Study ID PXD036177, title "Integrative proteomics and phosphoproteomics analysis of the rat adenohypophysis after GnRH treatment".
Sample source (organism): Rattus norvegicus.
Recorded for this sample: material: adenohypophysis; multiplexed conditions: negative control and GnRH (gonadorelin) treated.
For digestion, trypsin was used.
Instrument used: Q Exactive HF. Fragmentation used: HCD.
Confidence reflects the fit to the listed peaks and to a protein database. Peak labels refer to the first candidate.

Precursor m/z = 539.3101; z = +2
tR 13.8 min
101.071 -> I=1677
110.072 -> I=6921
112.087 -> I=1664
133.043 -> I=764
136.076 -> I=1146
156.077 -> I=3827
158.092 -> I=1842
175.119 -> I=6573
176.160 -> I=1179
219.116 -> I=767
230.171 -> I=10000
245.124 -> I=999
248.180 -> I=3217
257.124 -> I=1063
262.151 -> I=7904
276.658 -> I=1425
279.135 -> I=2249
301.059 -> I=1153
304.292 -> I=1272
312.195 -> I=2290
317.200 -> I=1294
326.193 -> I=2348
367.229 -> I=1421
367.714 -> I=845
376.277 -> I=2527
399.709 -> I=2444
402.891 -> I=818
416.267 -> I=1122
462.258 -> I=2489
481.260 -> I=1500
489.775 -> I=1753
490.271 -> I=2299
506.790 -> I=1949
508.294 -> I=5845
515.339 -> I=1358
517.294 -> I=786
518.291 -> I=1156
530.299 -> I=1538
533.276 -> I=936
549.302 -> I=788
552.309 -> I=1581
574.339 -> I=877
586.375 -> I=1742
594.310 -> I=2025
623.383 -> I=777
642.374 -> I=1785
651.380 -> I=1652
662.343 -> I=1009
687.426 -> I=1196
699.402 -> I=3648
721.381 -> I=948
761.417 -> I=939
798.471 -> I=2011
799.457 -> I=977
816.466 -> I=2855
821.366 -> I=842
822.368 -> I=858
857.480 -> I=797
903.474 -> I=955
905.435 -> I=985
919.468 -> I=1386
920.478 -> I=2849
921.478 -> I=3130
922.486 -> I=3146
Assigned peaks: y1 +R at 175.119; y2 +S at 262.151; y6 at 662.343; y7 +V at 761.417; b1 +(tmt)-S at 317.200; b2 +V at 416.267; b3 +V at 515.339; b4 +A at 586.375; b5 +T at 687.426; b6 +E at 816.466; y1-NH3 at 158.092; y2-NH3 at 245.124; precursor-H2O++ at 530.299; R-NH3 immonium at 112.087; tag ion at 230.171
Plausible peptides:
  (tmt)-SVVATESR (almost certain, 99%)
Intensity explained: 32% | Protein: E3 ubiquitin-protein ligase RNF10 (Rnf10, Q5XI59) | Position in protein: 277-284 | Species: Rattus norvegicus